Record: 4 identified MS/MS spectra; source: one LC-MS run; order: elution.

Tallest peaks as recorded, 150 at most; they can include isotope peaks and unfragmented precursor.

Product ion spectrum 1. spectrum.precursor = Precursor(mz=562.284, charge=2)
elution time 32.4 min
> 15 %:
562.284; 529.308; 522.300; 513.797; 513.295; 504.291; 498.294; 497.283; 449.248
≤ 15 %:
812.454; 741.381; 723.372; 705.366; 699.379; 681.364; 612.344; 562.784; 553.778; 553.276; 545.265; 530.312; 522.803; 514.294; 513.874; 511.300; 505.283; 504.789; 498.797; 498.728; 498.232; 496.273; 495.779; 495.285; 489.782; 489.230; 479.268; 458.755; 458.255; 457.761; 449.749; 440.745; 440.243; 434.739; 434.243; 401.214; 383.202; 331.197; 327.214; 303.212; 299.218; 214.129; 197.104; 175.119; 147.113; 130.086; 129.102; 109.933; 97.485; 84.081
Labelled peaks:
- y_1, 147.113
- y_2, 303.212
- y_4, 529.308
- b_2, 214.129
- b_3, 327.214
- b_8++, 489.230
- y_1-H2O, 129.102
- y_1-NH3, 130.086
- y_4-H2O, 511.300
- y_5-H3PO4, 612.344
- y_6-H3PO4, 699.379
- y_7-H3PO4, 812.454
- b_2-NH3, 197.104
- b_5-H3PO4, 497.283
- b_7-H3PO4, 723.372
- b_8-H3PO4++, 440.243
- a_3, 299.218
- precursor-H3PO4++, 513.295
- precursor-H2O++, 553.276
- precursor++, 562.284
- int(PER), 383.202
- Imm-K-NH3, 84.081
- b_8-H3PO4++ isotope, 440.745
- precursor-H3PO4++ isotope, 513.797
- precursor-H3PO4++ 2nd isotope, 514.294
- y_4 isotope, 530.312
- precursor-H2O++ isotope, 553.778
- precursor++ isotope, 562.784
Interpretation: GRIST[Phospho]PERK (prob. 90%); or GRIS[Phospho]TPERK (prob. 5%)
The site of the modification is ambiguous.
Modifications: phosphorylation on T5 | Formula: C43H79N16O17P | Monoisotopic mass: 1122.5547 Da | Intensity explained: 64% | Bond coverage: 5 of 8 | Neutral mass: 1122.553 Da

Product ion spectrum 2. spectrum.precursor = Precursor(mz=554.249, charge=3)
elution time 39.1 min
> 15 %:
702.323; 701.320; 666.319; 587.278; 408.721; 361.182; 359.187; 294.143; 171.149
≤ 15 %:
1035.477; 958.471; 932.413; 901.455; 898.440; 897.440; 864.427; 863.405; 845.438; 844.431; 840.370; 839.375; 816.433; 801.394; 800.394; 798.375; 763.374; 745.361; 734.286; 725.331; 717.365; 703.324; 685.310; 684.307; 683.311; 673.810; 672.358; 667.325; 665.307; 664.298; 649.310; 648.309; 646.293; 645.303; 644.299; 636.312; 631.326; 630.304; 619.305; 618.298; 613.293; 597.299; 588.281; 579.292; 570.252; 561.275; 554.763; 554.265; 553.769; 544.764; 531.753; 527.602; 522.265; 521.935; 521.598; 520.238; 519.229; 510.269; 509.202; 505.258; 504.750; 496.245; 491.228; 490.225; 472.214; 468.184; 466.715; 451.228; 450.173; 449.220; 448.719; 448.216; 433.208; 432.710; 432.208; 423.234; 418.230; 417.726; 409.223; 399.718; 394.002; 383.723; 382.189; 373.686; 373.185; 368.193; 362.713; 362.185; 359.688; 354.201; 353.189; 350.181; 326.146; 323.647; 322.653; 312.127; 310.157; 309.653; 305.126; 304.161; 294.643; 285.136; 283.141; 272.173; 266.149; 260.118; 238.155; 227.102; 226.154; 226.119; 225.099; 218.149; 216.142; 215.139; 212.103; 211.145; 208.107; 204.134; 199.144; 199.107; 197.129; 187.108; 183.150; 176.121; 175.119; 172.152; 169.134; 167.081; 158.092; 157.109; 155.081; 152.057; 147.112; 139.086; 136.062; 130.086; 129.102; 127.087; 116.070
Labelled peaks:
- y_1, 175.119
- y_2, 304.161
- y_3, 361.182
- y_4, 490.225
- y_5, 587.278
- y_5++, 294.143
- y_6, 644.299
- y_6++, 322.653
- y_7, 701.320
- y_8, 800.394
- y_9, 897.440
- b_2, 199.144
- b_4, 423.234
- b_5, 510.269
- b_6, 597.299
- y_1-H2O, 157.109
- y_1-NH3, 158.092
- y_4-H2O, 472.214
- y_5-NH3, 570.252
- y_5-H2O++, 285.136
- y_7-H2O, 683.311
- b_6-H2O, 579.292
- b_7-H3PO4, 666.319
- b_8-H3PO4, 763.374
- b_8-H3PO4++, 382.189
- b_14-H3PO4++, 630.304
- a_2, 171.149
- int(GP-CO), 127.087
- int(GP), 155.081
- int(PV-CO), 169.134
- int(VS), 187.108
- int(PV), 197.129
- int(PE-CO), 199.107
- int(GGP), 212.103
- int(SH), 225.099
- int(PE), 227.102
- int(SHS), 312.127
- a_2 isotope, 172.152
- y_1 isotope, 176.121
- y_5++ isotope, 294.643
- y_3 isotope, 362.185
- y_4 isotope, 491.228
- y_5 isotope, 588.281
- y_6 isotope, 645.303
- b_7-H3PO4 isotope, 667.325
- y_7 isotope, 702.323
- y_7 2nd isotope, 703.324
- y_8 isotope, 801.394
- y_9 isotope, 898.440
Interpretation: VVSHSSS[Phospho]PVGGPEGER (prob. 95%)
Modifications: phosphorylation on S7 | Formula: C65H106N21O28P | Monoisotopic mass: 1659.7254 Da | Intensity explained: 56% | Bond coverage: 13 of 15 | Neutral mass: 1659.725 Da

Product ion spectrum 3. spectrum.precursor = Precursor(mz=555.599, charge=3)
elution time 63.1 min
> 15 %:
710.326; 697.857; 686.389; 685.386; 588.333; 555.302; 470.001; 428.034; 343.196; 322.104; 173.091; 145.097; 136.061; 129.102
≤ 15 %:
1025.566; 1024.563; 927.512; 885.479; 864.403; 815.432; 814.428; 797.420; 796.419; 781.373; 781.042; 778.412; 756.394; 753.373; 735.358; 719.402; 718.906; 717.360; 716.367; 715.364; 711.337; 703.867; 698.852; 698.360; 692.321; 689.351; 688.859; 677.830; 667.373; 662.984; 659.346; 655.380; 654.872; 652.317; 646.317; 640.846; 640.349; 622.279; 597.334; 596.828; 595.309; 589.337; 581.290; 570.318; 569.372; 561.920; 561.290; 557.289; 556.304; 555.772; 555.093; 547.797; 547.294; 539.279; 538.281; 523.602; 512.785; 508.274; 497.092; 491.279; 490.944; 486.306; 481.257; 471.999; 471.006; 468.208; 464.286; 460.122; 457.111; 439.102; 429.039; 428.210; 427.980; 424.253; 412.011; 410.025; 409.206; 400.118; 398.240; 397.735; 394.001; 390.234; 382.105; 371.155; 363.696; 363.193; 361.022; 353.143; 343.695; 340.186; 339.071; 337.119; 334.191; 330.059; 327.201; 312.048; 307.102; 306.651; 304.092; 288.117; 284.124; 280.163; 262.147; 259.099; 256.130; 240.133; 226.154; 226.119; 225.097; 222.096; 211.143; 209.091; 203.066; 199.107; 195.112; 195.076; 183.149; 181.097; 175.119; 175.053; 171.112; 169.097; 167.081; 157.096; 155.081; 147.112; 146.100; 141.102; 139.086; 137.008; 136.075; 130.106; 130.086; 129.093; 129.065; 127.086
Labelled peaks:
- y_1, 147.112
- y_3, 390.234
- y_5, 588.333
- y_6, 685.386
- y_6++, 343.196
- y_7, 814.428
- y_8, 927.512
- y_9, 1024.563
- y_9++, 512.785
- b_2, 173.091
- b_3, 288.117
- y_1-H2O, 129.102
- y_1-NH3, 130.086
- y_5-H2O, 570.318
- y_6-H2O, 667.373
- y_6-H2O++, 334.191
- y_7-H2O, 796.419
- y_10-H3PO4++, 547.294
- y_11-H3PO4++, 596.828
- y_12-H3PO4++, 640.349
- y_13-H3PO4++, 697.857
- b_2-H2O, 155.081
- b_8-H3PO4, 753.373
- a_2, 145.097
- int(PTK), 327.201
- int(PLE), 340.186
- int(PPTK), 424.253
- int(PPTKD), 539.279
- y_1-H2O isotope, 130.106
- a_2 isotope, 146.100
- y_6++ isotope, 343.695
- y_10-H3PO4++ isotope, 547.797
- y_5 isotope, 589.337
- y_11-H3PO4++ isotope, 597.334
- y_12-H3PO4++ isotope, 640.846
- y_6 isotope, 686.389
- y_13-H3PO4++ isotope, 698.360
- y_7-H2O isotope, 797.420
- y_7 isotope, 815.432
- y_9 isotope, 1025.566
Interpretation: TADSVS[Phospho]PLEPPTKDK (prob. 98%)
Modifications: phosphorylation on S6 | Formula: C68H114N17O29P | Monoisotopic mass: 1663.7706 Da | Intensity explained: 44% | Bond coverage: 9 of 14 | Neutral mass: 1663.775 Da

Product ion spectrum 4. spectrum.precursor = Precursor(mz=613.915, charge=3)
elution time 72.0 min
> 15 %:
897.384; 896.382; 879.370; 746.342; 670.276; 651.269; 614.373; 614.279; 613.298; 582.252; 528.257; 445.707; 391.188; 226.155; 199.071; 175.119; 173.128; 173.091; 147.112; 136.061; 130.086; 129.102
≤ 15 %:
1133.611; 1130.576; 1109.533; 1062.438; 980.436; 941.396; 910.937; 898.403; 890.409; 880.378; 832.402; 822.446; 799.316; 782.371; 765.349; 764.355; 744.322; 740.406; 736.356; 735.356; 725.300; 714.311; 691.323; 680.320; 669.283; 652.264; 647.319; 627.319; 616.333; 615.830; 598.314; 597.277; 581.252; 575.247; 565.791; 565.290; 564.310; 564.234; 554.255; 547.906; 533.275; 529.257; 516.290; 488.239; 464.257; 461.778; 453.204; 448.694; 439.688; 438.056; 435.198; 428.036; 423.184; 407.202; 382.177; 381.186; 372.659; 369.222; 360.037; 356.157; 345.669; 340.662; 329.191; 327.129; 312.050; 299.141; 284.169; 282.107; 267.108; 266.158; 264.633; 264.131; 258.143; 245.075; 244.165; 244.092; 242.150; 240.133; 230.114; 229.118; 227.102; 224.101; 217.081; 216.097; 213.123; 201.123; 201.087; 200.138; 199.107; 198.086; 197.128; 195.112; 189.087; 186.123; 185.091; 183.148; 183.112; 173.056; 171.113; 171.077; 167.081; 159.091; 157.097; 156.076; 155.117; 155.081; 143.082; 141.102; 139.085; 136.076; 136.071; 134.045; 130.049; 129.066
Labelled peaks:
- y_1, 147.112
- y_2, 284.169
- y_4, 528.257
- y_4++, 264.633
- b_2, 217.081
- b_4, 453.204
- b_5, 582.252
- b_6, 669.283
- b_7, 782.371
- b_8, 897.384
- y_1-H2O, 129.102
- y_1-NH3, 130.086
- y_2-H2O, 266.158
- y_4-CH4SO, 464.257
- y_5-H3PO4, 597.277
- y_5-H3PO4++, 299.141
- y_6-H3PO4, 744.322
- y_6-H3PO4++, 372.659
- y_7-H3PO4++, 423.184
- b_2-H2O, 199.071
- b_4-H2O, 435.198
- b_5-H2O, 564.234
- b_6-H2O, 651.269
- b_7-H2O, 764.355
- b_8-H2O, 879.370
- b_9-H2O, 980.436
- a_2, 189.087
- a_5, 554.255
- precursor-H3PO4+++, 581.252
- y_4 isotope, 529.257
- b_8-H2O isotope, 880.378
Interpretation: ESVHESIDTM[Oxidation]S[Phospho]PM[Oxidation]HK (prob. 99%)
Modifications: oxidation on M10, phosphorylation on S11 and oxidation on M13 | Formula: C71H115N20O31PS2 | Monoisotopic mass: 1838.7216 Da | Intensity explained: 36% | Bond coverage: 9 of 14 | Neutral mass: 1838.723 Da

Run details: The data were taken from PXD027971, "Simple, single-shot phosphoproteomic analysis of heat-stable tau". Species listed for the study: Macaca mulatta and Rattus norvegicus. Recorded for this sample: material: dorsolateral prefrontal cortex; time: 25.3 years of age; age group: aged; extract: heat-stable fraction, TiO2 phosphopeptide enrichment. Digestion protease: trypsin. Acquisition instrument: Q Exactive.